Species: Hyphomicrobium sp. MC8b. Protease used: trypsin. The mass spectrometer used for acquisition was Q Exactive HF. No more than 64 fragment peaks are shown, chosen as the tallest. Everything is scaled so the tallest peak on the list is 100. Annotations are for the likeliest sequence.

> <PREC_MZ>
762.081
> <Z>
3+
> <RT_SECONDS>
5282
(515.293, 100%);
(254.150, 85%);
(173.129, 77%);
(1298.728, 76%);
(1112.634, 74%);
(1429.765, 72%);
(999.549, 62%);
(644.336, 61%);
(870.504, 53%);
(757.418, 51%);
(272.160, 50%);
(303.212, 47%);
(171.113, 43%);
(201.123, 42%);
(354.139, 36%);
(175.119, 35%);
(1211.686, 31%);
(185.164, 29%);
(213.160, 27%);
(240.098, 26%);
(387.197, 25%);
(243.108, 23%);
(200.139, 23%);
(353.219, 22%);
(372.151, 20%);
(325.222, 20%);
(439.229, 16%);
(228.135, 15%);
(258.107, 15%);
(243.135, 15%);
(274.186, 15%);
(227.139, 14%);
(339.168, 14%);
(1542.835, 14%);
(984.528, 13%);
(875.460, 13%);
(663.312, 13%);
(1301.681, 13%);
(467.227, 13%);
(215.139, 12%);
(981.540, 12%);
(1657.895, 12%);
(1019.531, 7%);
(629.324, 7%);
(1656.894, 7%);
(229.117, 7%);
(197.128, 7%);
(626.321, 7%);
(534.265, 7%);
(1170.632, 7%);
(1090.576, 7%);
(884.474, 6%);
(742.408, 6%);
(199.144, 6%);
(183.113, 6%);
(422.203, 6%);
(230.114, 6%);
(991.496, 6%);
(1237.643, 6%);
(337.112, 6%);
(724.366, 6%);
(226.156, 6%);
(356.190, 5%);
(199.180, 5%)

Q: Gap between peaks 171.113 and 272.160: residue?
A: It works out to 101.047, which fits threonine (T) (residue mass 101.048).

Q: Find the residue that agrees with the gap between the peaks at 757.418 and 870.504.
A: With a residue mass of 113.084, leucine or isoleucine (L/I) matches the gap of 113.086.

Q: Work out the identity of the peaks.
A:
y2 +RK 303.212
y4 +PD 515.293
y5 +E 644.336
y6 +I 757.418
y7 +L 870.504
y8 +E 999.549
y9 +L 1112.634
y10 +V 1211.686
y12 +M[Oxidation]A 1429.765
y14 +NI 1656.894
b2 +GL 171.113
b3 +T 272.160
y5-H2O 626.321
y8-H2O 981.540
y15-NH3^2+ 884.474
b3-H2O 254.150
b4-H2O 353.219
b7-H2O 724.366
internal TV-CO 173.129
internal TV-H2O 183.113
internal VL-CO 185.164
internal LT-H2O 197.128
internal NI-CO 200.139
internal TV 201.123
internal VL 213.160
internal LT 215.139
internal NI 228.135
internal VE 229.117
internal EQ-CO 230.114
internal EQ-H2O 240.098
internal QN 243.108
internal LE 243.135
internal EQ 258.107
internal EQN-H2O 354.139
internal QNI 356.190
internal EQN 372.151
y14 isotope 1657.895

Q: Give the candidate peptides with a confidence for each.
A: GLTVEQNIM[Oxidation]AVLELIEPDRK (prob. 0.99)